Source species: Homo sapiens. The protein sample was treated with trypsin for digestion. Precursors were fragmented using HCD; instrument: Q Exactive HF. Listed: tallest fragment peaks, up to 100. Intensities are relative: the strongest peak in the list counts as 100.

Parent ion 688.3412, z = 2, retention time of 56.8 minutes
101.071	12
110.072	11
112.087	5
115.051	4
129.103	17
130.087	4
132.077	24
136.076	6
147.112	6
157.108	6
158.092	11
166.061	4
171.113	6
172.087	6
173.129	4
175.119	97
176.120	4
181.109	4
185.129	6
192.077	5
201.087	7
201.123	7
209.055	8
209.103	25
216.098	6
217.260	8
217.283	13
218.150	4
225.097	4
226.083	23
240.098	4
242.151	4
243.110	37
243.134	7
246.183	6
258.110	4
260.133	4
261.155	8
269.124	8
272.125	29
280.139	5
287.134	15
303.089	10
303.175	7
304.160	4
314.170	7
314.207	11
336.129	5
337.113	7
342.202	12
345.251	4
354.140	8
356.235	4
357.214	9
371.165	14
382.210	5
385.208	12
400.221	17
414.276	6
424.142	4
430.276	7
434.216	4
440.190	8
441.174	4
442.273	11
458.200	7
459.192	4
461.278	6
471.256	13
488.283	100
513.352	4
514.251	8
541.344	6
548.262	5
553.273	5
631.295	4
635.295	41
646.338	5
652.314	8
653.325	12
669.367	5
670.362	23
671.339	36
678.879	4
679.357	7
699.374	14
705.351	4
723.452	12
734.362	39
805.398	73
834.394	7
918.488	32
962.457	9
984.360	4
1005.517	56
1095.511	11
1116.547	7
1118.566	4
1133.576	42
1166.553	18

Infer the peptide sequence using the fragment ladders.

Precursor m/z 688.3412 at 2+ works out to 1374.668 Da neutral mass.

y ions: C-terminus first, starting mass water plus a proton (19.018):
y1 175.119: +156.101 = R
y(n) 303.175: +128.056 = a gap that could be Q, or A + G
y(n) 434.216: +131.041 = M
y(n) 548.262: +114.046 = N
y(n) 635.295: +87.033 = S
y(n) 734.362: +99.067 = V
y(n) 805.398: +71.036 = A
y(n) 918.488: +113.090 = L/I
y(n) 1005.517: +87.029 = S
y(n) 1133.576: +128.059 = Q
Subtracting the last y ion from MH+: 242.10 = a gap that could be N + Q

In the b series, reading runs from the N-terminus and begins at a proton (1.007):
b2 243.110: +242.103 = a gap that could be N + Q
b3 371.165: +128.055 = Q
b4 458.200: +87.035 = S

Partial sequence: {242.103}QSLAVSNM{128.056}R. L stands for leucine or isoleucine, which have the same mass.

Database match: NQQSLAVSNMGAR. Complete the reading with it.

242.103: NQ, 242.102 by calculation
128.056: GA, 128.059 by calculation
Total: 1374.667 Da calculated, 1374.668 Da from the precursor.

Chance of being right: 99%
Matched peaks:
- y1, 175.119
- y8, 805.398
- y10, 1005.517
- y11, 1133.576
- y6, 635.295
- y7, 734.362
- b2, 243.110
- y9, 918.488
- b2-NH3, 226.083
- internal-QSLA, 400.221
- b3, 371.165
- immonium Q, 101.071
- y1-NH3, 158.092
- b4-H2O, 440.190
- b3-NH3, 354.140
- internal-SL, 201.123
- b4, 458.200
- y11-NH3, 1116.547
- y3, 303.175
- internal-AV, 171.113
- internal-QS, 216.098
- internal-LA, 185.129
- y1-H2O, 157.108
- y5, 548.262
- immonium R-NH3, 112.087
- b5-H2O, 553.273
- b4-NH3, 441.174
- internal-SL-CO, 173.129
- b2-H2O, 225.097
- y4, 434.216